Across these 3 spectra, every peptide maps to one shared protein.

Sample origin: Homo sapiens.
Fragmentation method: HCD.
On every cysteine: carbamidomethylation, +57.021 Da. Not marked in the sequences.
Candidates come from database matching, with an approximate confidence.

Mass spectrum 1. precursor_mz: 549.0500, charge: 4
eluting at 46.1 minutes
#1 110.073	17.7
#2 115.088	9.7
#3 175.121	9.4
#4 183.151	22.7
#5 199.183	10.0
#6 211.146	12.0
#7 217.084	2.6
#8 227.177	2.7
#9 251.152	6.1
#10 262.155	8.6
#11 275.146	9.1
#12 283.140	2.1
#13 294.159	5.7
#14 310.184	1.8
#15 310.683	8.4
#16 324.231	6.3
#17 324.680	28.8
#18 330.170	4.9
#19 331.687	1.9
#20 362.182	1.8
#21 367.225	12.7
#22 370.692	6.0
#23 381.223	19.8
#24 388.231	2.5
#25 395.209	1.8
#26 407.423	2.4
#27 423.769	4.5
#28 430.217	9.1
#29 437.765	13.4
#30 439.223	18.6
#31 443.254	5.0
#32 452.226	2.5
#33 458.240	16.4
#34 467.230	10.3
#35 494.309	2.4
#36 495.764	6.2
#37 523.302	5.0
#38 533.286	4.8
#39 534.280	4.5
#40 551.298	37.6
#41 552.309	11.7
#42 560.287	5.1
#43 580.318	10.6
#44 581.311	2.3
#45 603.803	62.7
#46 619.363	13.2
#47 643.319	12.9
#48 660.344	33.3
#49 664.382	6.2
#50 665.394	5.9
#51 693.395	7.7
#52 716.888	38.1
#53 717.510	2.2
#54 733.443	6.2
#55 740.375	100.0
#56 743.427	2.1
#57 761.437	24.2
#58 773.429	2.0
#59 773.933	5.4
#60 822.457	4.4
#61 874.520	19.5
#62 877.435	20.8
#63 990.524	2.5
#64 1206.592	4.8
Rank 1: KEHGVPILISEIHPGQPADR
Certainty: 90%
Alternative assignments: none
Explained peaks: y1 = 175.121; y4 = 458.240; y6 = 643.319; y7 = 740.375; y7^2+ = 370.692; y8 = 877.435; y8^2+ = 439.223; y9 = 990.524; y9^2+ = 495.764; y10^2+ = 560.287; y11 = 1206.592; y11^2+ = 603.803; y12^2+ = 660.344; y13^2+ = 716.888; y14^2+ = 773.429; b3 = 395.209; b4 = 452.226; b5 = 551.298; b6^2+ = 324.680; b7 = 761.437; b7^2+ = 381.223; b8 = 874.520; b8^2+ = 437.765; b9^2+ = 494.309; y7-17^2+ = 362.182; y8-18^2+ = 430.217; b5-18 = 533.286; b7-18 = 743.427; a5 = 523.302; a7 = 733.443; internal PI-28 = 183.151; internal IL-28 = 199.183; internal PI = 211.146; internal SE = 217.084; internal IL = 227.177; internal IH = 251.152; internal PGQ = 283.140; internal HGV = 294.159; internal PIL = 324.231; internal ISE = 330.170; internal LISE = 443.254; internal SEIH = 467.230; H immonium = 110.073

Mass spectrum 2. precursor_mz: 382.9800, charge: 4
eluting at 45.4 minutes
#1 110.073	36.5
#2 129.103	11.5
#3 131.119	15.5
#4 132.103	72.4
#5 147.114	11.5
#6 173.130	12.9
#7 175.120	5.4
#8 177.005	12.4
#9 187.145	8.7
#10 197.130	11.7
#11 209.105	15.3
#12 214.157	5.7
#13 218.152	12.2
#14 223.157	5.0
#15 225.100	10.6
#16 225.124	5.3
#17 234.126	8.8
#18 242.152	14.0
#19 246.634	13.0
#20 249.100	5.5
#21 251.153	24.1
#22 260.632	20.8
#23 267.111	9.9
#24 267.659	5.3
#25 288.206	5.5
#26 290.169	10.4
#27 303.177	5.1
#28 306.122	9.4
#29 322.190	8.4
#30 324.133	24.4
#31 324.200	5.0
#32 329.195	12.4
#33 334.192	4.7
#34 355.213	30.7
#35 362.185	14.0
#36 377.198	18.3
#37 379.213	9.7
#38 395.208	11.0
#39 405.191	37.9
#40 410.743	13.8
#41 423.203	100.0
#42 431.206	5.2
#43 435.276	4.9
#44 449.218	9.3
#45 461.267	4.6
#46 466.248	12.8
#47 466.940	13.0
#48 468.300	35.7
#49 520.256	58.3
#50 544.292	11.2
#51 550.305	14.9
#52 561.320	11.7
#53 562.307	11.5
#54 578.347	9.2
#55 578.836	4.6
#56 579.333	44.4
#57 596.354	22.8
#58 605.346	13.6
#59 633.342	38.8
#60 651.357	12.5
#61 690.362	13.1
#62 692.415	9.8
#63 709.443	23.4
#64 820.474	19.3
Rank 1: LQLHSIQLQLHAK
Certainty: 90%
Alternative assignments: none
Explained peaks: y1 = 147.114; y2 = 218.152; y3 = 355.213; y4 = 468.300; y5 = 596.354; y6 = 709.443; b2 = 242.152; b5 = 579.333; b5^2+ = 290.169; b6 = 692.415; b7 = 820.474; b7^2+ = 410.743; y1-18 = 129.103; y10-18^2+ = 578.836; b2-17 = 225.124; b5-18 = 561.320; b5-17 = 562.307; a2 = 214.157; internal LHA = 322.190; internal QLH = 379.213; internal QLHS = 466.248; H immonium = 110.073

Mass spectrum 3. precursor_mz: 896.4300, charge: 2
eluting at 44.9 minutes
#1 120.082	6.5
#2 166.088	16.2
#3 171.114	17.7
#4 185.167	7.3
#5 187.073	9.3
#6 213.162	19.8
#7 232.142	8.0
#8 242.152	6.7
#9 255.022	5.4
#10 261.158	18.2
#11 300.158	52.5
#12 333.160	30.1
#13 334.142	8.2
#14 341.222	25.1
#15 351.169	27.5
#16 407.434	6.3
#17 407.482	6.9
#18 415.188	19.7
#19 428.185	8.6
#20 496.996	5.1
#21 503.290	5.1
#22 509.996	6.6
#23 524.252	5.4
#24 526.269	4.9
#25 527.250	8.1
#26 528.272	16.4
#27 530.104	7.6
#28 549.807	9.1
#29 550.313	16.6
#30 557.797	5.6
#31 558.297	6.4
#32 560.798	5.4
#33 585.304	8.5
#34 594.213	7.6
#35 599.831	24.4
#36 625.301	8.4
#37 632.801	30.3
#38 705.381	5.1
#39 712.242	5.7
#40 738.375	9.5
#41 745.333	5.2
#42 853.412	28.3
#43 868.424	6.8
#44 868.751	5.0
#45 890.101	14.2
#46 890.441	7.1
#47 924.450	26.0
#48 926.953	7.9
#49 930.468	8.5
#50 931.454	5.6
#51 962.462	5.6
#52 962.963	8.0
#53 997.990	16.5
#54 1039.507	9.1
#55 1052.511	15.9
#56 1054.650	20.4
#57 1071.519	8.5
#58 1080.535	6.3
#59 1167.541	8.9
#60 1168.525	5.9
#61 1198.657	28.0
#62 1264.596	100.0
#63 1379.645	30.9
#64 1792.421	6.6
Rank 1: LGEIDPDQADITYEGR
Certainty: 99%
Alternative assignments: none
Explained peaks: y2 = 232.142; y4 = 524.252; y5 = 625.301; y7 = 853.412; y8 = 924.450; y9 = 1052.511; y10 = 1167.541; y11 = 1264.596; y11^2+ = 632.801; b2 = 171.114; b3 = 300.158; b5 = 528.272; internal GEID = 415.188

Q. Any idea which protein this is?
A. Golgi-associated PDZ and coiled-coil motif-containing protein (GOPC, Q9HD26).

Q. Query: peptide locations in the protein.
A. LGEIDPDQADITYEGR (52-67), LQLHSIQLQLHAK (124-136), KEHGVPILISEIHPGQPADR (307-326).

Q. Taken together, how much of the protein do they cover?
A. In residues: 49 of 462, or 11%.